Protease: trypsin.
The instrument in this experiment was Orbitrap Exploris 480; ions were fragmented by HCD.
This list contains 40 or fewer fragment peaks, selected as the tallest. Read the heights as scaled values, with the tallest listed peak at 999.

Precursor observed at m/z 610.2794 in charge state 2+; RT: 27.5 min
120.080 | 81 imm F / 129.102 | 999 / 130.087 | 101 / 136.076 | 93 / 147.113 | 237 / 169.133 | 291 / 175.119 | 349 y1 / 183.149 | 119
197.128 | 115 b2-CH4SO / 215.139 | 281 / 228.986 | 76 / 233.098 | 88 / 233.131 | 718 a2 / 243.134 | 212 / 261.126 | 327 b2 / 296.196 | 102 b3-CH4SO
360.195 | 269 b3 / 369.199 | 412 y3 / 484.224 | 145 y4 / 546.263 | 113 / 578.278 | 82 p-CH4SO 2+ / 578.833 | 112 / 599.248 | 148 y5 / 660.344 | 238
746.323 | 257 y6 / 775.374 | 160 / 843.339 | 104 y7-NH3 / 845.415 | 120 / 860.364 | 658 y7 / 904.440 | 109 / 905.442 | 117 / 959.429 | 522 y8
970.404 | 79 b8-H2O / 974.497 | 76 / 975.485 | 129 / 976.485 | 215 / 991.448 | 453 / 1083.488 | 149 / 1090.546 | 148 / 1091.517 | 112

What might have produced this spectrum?
M[Oxidation]LVNFDDHGR
Confidence: 0.99
Close rivals: none found

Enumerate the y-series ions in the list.
y1, y3, y4, y5, y6, y7 and y8.